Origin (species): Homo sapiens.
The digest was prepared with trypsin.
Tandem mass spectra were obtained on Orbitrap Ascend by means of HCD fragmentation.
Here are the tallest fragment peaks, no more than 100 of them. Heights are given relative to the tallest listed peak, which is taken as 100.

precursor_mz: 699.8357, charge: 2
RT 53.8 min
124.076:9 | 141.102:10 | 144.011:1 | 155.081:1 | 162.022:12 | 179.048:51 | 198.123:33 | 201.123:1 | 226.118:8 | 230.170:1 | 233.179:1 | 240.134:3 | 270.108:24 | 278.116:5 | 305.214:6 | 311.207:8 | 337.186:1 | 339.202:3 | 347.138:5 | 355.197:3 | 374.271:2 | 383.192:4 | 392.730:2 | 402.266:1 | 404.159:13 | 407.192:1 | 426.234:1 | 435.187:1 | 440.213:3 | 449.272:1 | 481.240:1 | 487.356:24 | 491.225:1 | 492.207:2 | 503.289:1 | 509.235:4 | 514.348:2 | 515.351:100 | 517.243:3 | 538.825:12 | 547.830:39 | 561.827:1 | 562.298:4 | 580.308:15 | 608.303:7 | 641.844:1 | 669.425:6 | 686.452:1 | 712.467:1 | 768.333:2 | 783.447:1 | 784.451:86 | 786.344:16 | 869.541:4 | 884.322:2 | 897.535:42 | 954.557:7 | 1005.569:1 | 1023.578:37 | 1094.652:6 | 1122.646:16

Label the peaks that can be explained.
179.048 is y1 +C[Carbamidomethyl]; 278.116 is y2 +V; 884.322 is y8; 402.266 is b1 +[TMTpro]-P; 515.351 is b2 +L; 669.425 is b4 +PG; 784.451 is b5 +D; 897.535 is b6 +L; 954.557 is b7 +G; 347.138 is y3-H3PO4; 404.159 is y4-H3PO4; 517.243 is y5-H3PO4; 786.344 is y8-H3PO4; 1023.578 is b8-H3PO4; 1122.646 is b9-H3PO4; 374.271 is a1; 487.356 is a2; 869.541 is a6; 155.081 is internal-PG; 270.108 is internal-PGD; 383.192 is internal-LPGD; 440.213 is internal-PGDLG; 305.214 is tag ion

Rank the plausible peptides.
[TMTpro]-PLPGDLGS[Phospho]VC[Carbamidomethyl]
Estimated confidence: near certain, 99%

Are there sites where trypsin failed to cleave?
No site was missed.

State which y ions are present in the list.
y1, y2 and y8.

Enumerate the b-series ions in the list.
b1, b2, b4, b5, b6 and b7.

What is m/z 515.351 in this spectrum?
m/z: 515.351 | Ion: b2 | Description: the first 2 residues (PL), charge 1+